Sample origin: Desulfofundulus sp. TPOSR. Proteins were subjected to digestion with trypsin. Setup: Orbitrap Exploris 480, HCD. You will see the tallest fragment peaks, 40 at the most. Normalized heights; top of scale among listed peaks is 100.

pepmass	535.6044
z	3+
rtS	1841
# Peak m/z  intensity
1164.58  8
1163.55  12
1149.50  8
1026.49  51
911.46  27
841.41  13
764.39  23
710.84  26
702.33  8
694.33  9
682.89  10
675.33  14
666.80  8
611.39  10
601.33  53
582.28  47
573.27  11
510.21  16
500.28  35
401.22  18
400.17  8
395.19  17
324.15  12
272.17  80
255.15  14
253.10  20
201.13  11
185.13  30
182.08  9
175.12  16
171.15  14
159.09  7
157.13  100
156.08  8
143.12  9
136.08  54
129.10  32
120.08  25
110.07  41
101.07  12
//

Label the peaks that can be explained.
- 175.12: y1
- 272.17: y2
- 401.22: y3
- 500.28: y4
- 601.33: y5
- 764.39: y6
- 911.46: y7
- 1026.49: y8
- 1163.55: y9
- 582.28: y9^2
- 675.33: y10^2
- 710.84: y11^2
- 185.13: b2
- 694.33: b6
- 841.41: b7
- 255.15: y2-NH3
- 573.27: y9-H2O^2
- 666.80: y10-NH3^2
- 702.33: y11-NH3^2
- 157.13: a2
- 201.13: internal TV
- 253.10: internal HD
- 324.15: internal WH
- 395.19: internal AWH
- 400.17: internal HDF
- 510.21: internal AWHD
- 110.07: immonium H
- 120.08: immonium F
- 136.08: immonium Y
- 159.09: immonium W

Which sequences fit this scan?
- ALAWHDFYTVEPR | 0.99

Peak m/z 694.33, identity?
The peak at m/z 694.33 is b6: the first 6 residues (ALAWHD), charge 1+.

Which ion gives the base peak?
Identity of m/z 157.13: a2 - the first 2 residues (AL), charge 1+, minus CO.

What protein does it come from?
Flagellar motor switch protein FliM (SAMN02745219_01558, A0A1M6FUS6, Desulfofundulus thermosubterraneus), residues 164 to 176.

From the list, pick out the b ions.
b2, b6 and b7.